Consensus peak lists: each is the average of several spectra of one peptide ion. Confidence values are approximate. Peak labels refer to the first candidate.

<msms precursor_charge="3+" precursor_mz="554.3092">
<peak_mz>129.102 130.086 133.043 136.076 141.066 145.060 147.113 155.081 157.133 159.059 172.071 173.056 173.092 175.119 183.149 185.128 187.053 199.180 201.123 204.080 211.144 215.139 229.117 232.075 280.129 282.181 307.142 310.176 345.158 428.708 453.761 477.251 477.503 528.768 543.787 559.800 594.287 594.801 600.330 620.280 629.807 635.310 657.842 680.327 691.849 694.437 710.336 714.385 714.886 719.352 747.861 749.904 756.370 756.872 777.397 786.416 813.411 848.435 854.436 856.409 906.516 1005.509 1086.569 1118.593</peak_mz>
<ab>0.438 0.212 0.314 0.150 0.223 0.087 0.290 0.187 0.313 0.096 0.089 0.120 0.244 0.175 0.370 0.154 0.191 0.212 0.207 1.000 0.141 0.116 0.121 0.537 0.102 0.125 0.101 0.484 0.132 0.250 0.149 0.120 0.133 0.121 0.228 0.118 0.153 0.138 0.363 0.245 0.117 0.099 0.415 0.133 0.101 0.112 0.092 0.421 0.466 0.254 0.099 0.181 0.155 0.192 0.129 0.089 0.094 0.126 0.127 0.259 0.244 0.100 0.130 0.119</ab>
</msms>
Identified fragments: y_1+ = 175.119, a_2+ = 199.180, y_8++ = 453.761, y_11-NH3++ = 594.801, y_6+ = 694.437, y_8+ = 906.516
Shortlist:
1. LLQTQGNPDGHVILR	0.60
2. VLRVEFRIDNNSAK	0.05
The fragments do not clearly separate these candidates.

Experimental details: The sample originates from Escherichia coli. The method of fragmentation was HCD.